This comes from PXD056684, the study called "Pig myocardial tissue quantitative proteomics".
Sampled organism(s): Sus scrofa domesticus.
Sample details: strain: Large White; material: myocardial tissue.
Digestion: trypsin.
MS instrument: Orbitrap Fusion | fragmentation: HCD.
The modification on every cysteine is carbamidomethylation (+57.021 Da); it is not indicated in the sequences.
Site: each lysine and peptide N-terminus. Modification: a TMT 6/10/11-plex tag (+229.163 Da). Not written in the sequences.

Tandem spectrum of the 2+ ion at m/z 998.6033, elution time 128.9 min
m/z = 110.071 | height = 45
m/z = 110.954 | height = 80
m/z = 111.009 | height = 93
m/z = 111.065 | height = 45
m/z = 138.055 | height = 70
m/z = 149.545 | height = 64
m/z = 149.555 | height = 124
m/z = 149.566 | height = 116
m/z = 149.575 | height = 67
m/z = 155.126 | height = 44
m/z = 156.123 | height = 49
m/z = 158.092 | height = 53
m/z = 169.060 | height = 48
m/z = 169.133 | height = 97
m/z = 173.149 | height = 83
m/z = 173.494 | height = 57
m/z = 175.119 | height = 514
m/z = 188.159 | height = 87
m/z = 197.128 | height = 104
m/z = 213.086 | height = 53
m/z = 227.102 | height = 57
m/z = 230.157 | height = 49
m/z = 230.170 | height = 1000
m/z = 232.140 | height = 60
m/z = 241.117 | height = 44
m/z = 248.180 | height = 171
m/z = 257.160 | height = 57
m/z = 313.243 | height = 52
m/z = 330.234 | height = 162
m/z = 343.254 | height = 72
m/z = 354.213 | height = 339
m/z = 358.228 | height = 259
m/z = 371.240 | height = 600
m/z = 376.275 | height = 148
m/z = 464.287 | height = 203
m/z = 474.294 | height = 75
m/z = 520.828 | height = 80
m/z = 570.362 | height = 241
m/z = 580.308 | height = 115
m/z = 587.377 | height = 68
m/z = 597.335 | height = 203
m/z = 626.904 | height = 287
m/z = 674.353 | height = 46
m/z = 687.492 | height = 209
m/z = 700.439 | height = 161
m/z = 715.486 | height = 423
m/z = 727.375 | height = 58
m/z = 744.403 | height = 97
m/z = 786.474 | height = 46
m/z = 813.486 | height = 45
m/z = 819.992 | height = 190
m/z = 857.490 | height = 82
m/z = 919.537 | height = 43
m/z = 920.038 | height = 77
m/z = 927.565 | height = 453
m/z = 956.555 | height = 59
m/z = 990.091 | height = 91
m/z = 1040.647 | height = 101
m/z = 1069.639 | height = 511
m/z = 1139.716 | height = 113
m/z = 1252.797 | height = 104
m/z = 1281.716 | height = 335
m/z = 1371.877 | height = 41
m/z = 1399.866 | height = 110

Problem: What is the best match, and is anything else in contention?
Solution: QKPDIVLFPEPVR (very high, 99%)

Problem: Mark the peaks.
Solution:
  158.092 y1-NH3
  169.133 internal PV-CO
  175.119 y1
  197.128 internal PV
  213.086 internal PD
  227.102 internal PE
  230.170 whole tag
  257.160 y2-NH3
  330.234 a1
  354.213 y3-NH3
  358.228 b1
  371.240 y3
  570.362 b6²⁺
  580.308 y5-NH3
  597.335 y5
  626.904 b7²⁺
  687.492 a2
  700.439 b8²⁺
  715.486 b2
  727.375 y6-NH3
  744.403 y6
  813.486 b10²⁺
  819.992 y12²⁺
  857.490 y7
  927.565 b4
  956.555 y8
  990.091 p-NH3²⁺
  1040.647 b5
  1069.639 y9
  1139.716 b6
  1252.797 b7
  1281.716 y11
  1371.877 a8
  1399.866 b8

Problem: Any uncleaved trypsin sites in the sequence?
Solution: No missed cleavages.

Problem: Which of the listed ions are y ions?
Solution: y1, y3, y5, y6, y7, y8, y9, y11 and y12.

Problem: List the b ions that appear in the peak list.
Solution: b1, b2, b4, b5, b6, b7, b8 and b10.

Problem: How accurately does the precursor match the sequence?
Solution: Referenced to the computed m/z of 998.6034, the error is -0.1 ppm.